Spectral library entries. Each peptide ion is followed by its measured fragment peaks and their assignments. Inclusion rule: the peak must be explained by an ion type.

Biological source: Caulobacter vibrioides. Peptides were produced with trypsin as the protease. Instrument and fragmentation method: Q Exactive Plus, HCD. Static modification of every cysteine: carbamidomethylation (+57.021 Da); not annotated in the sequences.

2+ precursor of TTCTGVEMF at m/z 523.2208
moz=602.260 | relInt=3 | annotation=b6-H2O
moz=521.201 | relInt=3 | annotation=b5
moz=387.189 | relInt=3 | annotation=TGVE internal
moz=345.122 | relInt=3 | annotation=b3-H2O
moz=319.106 | relInt=3 | annotation=CTG internal
moz=297.127 | relInt=18 | annotation=y2
moz=286.139 | relInt=4 | annotation=GVE internal
moz=262.085 | relInt=4 | annotation=TC internal
moz=203.103 | relInt=3 | annotation=b2
moz=185.092 | relInt=3 | annotation=b2-H2O
moz=175.107 | relInt=3 | annotation=a2
moz=166.086 | relInt=100 | annotation=y1
moz=159.077 | relInt=2 | annotation=TG internal
moz=133.043 | relInt=12 | annotation=Imm-C(cam)
moz=120.081 | relInt=90 | annotation=Imm-F
moz=104.053 | relInt=88 | annotation=Imm-M
moz=102.055 | relInt=14 | annotation=Imm-E
moz=84.045 | relInt=5 | annotation=Imm-E-H2O
Confidence: very high

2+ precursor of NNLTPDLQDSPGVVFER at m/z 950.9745
moz=1559.766 | relInt=17 | annotation=y14
moz=1458.719 | relInt=100 | annotation=y13
moz=1361.665 | relInt=4 | annotation=y12
moz=1246.640 | relInt=13 | annotation=y11
moz=1133.548 | relInt=13 | annotation=y10
moz=1005.505 | relInt=15 | annotation=y9
moz=890.472 | relInt=27 | annotation=y8
moz=803.443 | relInt=14 | annotation=y7
moz=729.867 | relInt=11 | annotation=y13++
moz=656.289 | relInt=2 | annotation=PDLQDS internal
moz=569.259 | relInt=2 | annotation=PDLQD internal
moz=550.296 | relInt=7 | annotation=y4
moz=454.231 | relInt=3 | annotation=PDLQ internal
moz=451.231 | relInt=3 | annotation=y3
moz=443.226 | relInt=17 | annotation=b4
moz=426.196 | relInt=13 | annotation=b4-NH3
moz=425.215 | relInt=3 | annotation=b4-H2O
moz=342.177 | relInt=34 | annotation=b3
moz=325.151 | relInt=7 | annotation=b3-NH3
moz=229.093 | relInt=51 | annotation=b2
moz=215.138 | relInt=6 | annotation=LT internal
moz=213.087 | relInt=3 | annotation=PD internal
moz=212.067 | relInt=9 | annotation=b2-NH3
moz=175.119 | relInt=4 | annotation=y1
Confidence: very high

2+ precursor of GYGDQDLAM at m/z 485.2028
moz=731.301 | relInt=2 | annotation=b7-H2O
moz=636.227 | relInt=6 | annotation=b6
moz=618.216 | relInt=2 | annotation=b6-H2O
moz=521.198 | relInt=2 | annotation=b5
moz=464.178 | relInt=3 | annotation=YGDQ internal
moz=416.140 | relInt=6 | annotation=GDQD internal
moz=393.141 | relInt=3 | annotation=b4
moz=359.119 | relInt=3 | annotation=DQD internal
moz=357.176 | relInt=4 | annotation=QDL internal
moz=336.119 | relInt=2 | annotation=YGD internal
moz=301.114 | relInt=3 | annotation=GDQ internal
moz=300.156 | relInt=2 | annotation=DLA internal
moz=278.113 | relInt=2 | annotation=b3
moz=244.093 | relInt=7 | annotation=DQ internal
moz=229.118 | relInt=5 | annotation=DL internal
moz=221.094 | relInt=26 | annotation=b2
moz=201.123 | relInt=3 | annotation=DL-CO internal
moz=193.097 | relInt=47 | annotation=a2
moz=185.128 | relInt=2 | annotation=LA internal
moz=173.056 | relInt=3 | annotation=GD internal
moz=150.058 | relInt=100 | annotation=y1
moz=136.076 | relInt=37 | annotation=Imm-Y
moz=104.053 | relInt=37 | annotation=Imm-M
moz=101.071 | relInt=5 | annotation=Imm-Q
moz=88.040 | relInt=4 | annotation=Imm-D
moz=86.097 | relInt=50 | annotation=Imm-L/I
moz=84.045 | relInt=3 | annotation=Imm-Q-NH3
Confidence: very high

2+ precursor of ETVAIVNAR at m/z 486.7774
moz=742.457 | relInt=27 | annotation=y7
moz=643.388 | relInt=75 | annotation=y6
moz=572.351 | relInt=51 | annotation=y5
moz=459.267 | relInt=71 | annotation=y4
moz=442.239 | relInt=2 | annotation=y4-NH3
moz=401.204 | relInt=2 | annotation=b4
moz=383.193 | relInt=17 | annotation=b4-H2O
moz=360.199 | relInt=20 | annotation=y3
moz=343.170 | relInt=7 | annotation=y3-NH3
moz=330.166 | relInt=6 | annotation=b3
moz=312.155 | relInt=35 | annotation=b3-H2O
moz=285.158 | relInt=2 | annotation=VNA internal
moz=246.156 | relInt=5 | annotation=y2
moz=231.097 | relInt=18 | annotation=b2
moz=229.129 | relInt=4 | annotation=y2-NH3
moz=214.119 | relInt=3 | annotation=VN internal
moz=213.160 | relInt=2 | annotation=IV internal
moz=213.087 | relInt=45 | annotation=b2-H2O
moz=203.102 | relInt=16 | annotation=a2
moz=201.123 | relInt=7 | annotation=TV internal
moz=185.165 | relInt=5 | annotation=IV-CO internal
moz=185.128 | relInt=8 | annotation=AI internal
moz=175.119 | relInt=16 | annotation=y1
moz=173.129 | relInt=8 | annotation=TV-CO internal
moz=171.113 | relInt=9 | annotation=VA internal
moz=158.093 | relInt=3 | annotation=y1-NH3
moz=157.133 | relInt=14 | annotation=AI-CO internal
moz=143.118 | relInt=8 | annotation=VA-CO internal
moz=112.088 | relInt=1 | annotation=Imm-R-NH3
moz=102.055 | relInt=10 | annotation=a1
moz=87.056 | relInt=1 | annotation=Imm-N
moz=86.097 | relInt=44 | annotation=Imm-L/I
moz=84.045 | relInt=6 | annotation=Imm-E-H2O
moz=74.061 | relInt=4 | annotation=Imm-T
moz=72.082 | relInt=100 | annotation=Imm-V
Confidence: very high

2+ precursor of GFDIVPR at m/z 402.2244
moz=599.350 | relInt=47 | annotation=y5
moz=484.324 | relInt=26 | annotation=y4
moz=393.218 | relInt=3 | annotation=parent-H2O++
moz=371.240 | relInt=21 | annotation=y3
moz=320.124 | relInt=11 | annotation=b3
moz=272.171 | relInt=19 | annotation=y2
moz=263.102 | relInt=3 | annotation=FD internal
moz=255.145 | relInt=18 | annotation=y2-NH3
moz=229.118 | relInt=5 | annotation=DI internal
moz=205.097 | relInt=21 | annotation=b2
moz=201.123 | relInt=9 | annotation=DI-CO internal
moz=177.102 | relInt=100 | annotation=a2
moz=175.119 | relInt=11 | annotation=y1
moz=120.081 | relInt=66 | annotation=Imm-F
moz=112.087 | relInt=2 | annotation=Imm-R-NH3
moz=86.097 | relInt=12 | annotation=Imm-L/I
moz=72.082 | relInt=6 | annotation=Imm-V
moz=70.066 | relInt=4 | annotation=Imm-P
Confidence: very high